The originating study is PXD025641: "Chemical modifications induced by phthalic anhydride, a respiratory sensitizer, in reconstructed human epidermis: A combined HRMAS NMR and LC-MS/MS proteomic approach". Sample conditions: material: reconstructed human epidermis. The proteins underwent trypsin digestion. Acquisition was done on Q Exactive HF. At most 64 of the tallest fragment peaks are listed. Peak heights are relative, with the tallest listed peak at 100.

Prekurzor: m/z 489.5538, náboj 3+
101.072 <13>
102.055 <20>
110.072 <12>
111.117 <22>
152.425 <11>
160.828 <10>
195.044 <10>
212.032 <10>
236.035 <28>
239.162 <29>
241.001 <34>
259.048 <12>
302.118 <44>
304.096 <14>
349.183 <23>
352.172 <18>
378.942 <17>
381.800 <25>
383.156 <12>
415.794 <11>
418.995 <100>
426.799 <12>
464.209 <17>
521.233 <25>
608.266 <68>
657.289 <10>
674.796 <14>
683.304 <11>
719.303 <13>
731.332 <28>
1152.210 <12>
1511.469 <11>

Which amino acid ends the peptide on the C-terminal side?
The residue is arginine (R).

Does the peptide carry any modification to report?
Modifications to report: none.

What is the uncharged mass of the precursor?
1465.640 Da, i.e. (m/z − 1.00728) × 3.

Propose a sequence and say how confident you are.
TTRNEEQSGDSSR
Estimated probability: 0.99

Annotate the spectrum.
608.27  y6
731.33  b6
521.23  y5
349.18  y3
102.06  E immonium
464.21  y4
674.80  y12-NH3²⁺
101.07  Q immonium
719.30  y7-NH3
683.30  y12²⁺

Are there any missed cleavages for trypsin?
1 missed: after R3.